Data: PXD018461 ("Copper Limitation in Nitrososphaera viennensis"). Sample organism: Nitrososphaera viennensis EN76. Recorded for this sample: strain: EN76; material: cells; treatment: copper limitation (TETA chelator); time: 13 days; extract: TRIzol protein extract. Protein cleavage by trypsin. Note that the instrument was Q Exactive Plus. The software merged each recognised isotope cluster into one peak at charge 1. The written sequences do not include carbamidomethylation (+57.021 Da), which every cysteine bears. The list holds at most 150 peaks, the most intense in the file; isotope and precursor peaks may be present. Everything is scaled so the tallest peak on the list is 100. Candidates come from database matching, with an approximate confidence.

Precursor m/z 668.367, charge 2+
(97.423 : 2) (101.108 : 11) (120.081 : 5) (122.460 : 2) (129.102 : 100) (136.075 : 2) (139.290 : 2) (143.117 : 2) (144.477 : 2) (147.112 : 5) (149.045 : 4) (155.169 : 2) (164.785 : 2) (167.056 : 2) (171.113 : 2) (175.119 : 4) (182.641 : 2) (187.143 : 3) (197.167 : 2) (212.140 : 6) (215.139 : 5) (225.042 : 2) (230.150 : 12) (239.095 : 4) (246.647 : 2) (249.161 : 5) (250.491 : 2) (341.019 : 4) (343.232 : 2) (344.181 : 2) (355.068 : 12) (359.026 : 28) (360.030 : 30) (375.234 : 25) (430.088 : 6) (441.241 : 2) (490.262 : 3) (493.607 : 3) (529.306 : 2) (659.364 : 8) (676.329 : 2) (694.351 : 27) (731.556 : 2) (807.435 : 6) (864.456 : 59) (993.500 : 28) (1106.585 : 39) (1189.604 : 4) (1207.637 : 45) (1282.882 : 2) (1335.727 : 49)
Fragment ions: 101.11 a_1+, 120.08 imm(F), 143.12 GL-CO internal, 171.11 GL internal, 175.12 y_1+, 187.14 TL-CO internal, 212.14 b_2-H2O+, 215.14 TL internal, 230.15 b_2+, 343.23 b_3+, 344.18 TLE internal, 375.23 y_3+, 490.26 y_4+, 659.36 prec-H2O++, 694.35 y_6+, 807.44 y_7+, 864.46 y_8+, 993.50 y_9+, 1106.59 y_10+, 1207.64 y_11+, 1335.73 prec+
ID: KTLEGLGFDLSR
Conf.: 99%
Runners-up: -
Mods: none
Elemental formula: C59H98N16O19
Intensity explained: 58%
Species: Nitrososphaera viennensis
Observed mass: 1334.719 Da